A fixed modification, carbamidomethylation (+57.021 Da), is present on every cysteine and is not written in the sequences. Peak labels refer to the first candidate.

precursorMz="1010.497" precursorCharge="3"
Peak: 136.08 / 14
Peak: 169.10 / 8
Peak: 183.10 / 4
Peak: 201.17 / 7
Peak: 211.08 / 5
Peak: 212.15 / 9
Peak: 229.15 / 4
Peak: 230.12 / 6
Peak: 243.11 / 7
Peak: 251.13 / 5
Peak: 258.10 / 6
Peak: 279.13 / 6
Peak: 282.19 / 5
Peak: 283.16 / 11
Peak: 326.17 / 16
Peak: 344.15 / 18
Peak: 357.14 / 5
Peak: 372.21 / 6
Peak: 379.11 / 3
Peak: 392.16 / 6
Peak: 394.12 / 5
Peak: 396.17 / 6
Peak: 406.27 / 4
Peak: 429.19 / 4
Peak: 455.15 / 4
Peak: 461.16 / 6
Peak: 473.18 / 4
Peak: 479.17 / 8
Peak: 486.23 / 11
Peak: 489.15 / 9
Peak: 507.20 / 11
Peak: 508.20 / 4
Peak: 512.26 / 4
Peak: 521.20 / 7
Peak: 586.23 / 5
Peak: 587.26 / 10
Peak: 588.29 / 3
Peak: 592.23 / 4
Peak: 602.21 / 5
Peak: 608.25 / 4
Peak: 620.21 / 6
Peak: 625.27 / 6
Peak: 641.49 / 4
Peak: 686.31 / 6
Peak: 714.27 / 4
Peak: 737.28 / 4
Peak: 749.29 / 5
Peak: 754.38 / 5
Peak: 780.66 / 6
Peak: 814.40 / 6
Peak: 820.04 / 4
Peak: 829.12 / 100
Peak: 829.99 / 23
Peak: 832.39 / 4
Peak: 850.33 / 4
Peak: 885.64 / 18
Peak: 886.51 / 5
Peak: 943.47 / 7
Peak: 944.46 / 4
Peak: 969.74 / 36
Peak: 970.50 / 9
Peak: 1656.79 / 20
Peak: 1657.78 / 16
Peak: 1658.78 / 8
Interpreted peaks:
136.08 imm. Y
211.08 b2-H2O
229.15 b2
258.10 y3-NH3
326.17 b3-H2O
344.15 b3
372.21 y4
429.19 y5
479.17 a4
486.23 y6
489.15 b4-H2O
507.20 b4
508.20 b4 iso1
587.26 y7
588.29 y7 iso1
592.23 a5
602.21 b5-H2O
620.21 b5
686.31 y8
749.29 b6
780.66 y15 2+
814.40 y9
820.04 y16-H2O 2+
829.12 y16 2+
832.39 b7-H2O
850.33 b7
885.64 y17 2+
943.47 y10
944.46 y10 iso1
969.74 y19 2+
1656.79 y16
1657.78 y16 iso1
Peptide matches:
1. EVDYLETQNPALPCVELDEKVTGGPGAK 0.99
Molecular formula: C131H209N33O47S | Calculated mass: 3028.4699 Da | Intensity explained: 66% | Backbone bonds with an ion: 17 of 27 | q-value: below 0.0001 | From protein: Olfactomedin-like protein 3 (Olfml3, Q8BK62) | Location: 93-120 | Observed mass: 3028.469 Da | Residues whose order the peaks leave open: E1-V2, Q8-N9, P10-A11, C14-D18, P25-K28

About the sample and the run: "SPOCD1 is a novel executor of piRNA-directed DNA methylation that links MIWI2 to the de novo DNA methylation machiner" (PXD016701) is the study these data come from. Species of origin: Mus musculus. Recorded for this sample: material: foetal testis; time: embryonic day 16.5; genotype: Spocd1 HA-tagged (Spocd1HA/+); treatment: benzonase; extract: anti-HA immunoprecipitation. Digestion protease: trypsin. MS2 spectra: HCD, acquired on Orbitrap Fusion Lumos. Expect fragment mass errors of up to 0.5 m/z.